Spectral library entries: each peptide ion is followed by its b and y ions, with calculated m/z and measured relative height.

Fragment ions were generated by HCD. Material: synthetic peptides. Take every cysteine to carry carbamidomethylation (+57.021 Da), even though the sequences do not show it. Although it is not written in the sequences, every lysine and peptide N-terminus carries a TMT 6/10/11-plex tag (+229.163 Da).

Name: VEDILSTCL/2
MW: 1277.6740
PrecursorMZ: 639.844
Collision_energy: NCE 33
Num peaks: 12
132.102 40 y1
292.133 709 y2
329.239 50 b1
393.180 110 y3
458.281 40 b2
480.212 30 y4
573.308 509 b3
686.392 999 b4
799.476 699 b5
886.508 340 b6
987.556 110 b7
1147.587 10 b8

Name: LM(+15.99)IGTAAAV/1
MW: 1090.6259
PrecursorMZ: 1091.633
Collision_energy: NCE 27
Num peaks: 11
343.254 340 b1
489.267 10 y6
490.290 470 b2
602.351 50 y7
603.374 509 b3
660.395 240 b4
749.386 80 y8
761.443 430 b5
832.480 779 b6
903.517 999 b7
974.554 919 b8

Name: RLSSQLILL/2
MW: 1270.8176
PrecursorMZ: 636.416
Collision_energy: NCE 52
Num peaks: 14
132.102 125 y1
245.186 125 y2
337.213 375 b4^2
386.271 375 b1
401.243 999 b5^2
457.785 62 b6^2
471.354 62 y4
499.355 31 b2
586.387 62 b3
673.419 624 b4
773.477 749 y7
801.478 655 b5
886.561 655 y8
914.562 62 b6

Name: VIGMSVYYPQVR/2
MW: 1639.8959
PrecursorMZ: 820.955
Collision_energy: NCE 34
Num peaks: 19
175.119 330 y1
274.187 40 y2
329.239 999 b1
442.323 380 b2
499.299 140 y4
499.344 100 b3
630.385 140 b4
662.362 90 y5
717.417 170 b5
816.485 250 b6
825.425 140 y6
924.494 70 y7
979.548 260 b7
1011.526 140 y8
1142.612 210 b8
1199.588 290 y10
1312.672 340 y11
1367.723 20 b10
1466.792 20 b11

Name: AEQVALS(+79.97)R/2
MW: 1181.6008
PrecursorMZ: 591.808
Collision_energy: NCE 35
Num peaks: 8
175.119 360 y1
301.207 350 b1
342.117 30 y2
430.250 539 b2
558.308 999 b3
657.377 879 b4
728.414 959 b5
841.498 130 b6

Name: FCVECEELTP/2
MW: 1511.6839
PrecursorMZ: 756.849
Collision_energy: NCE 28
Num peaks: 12
116.071 325 y1
217.118 418 y2
330.202 12 y3
377.239 35 b1
537.269 46 b2
636.338 244 b3
765.380 627 b4
925.411 314 b5
1054.453 349 b6
1183.496 999 b7
1296.580 372 b8
1397.628 221 b9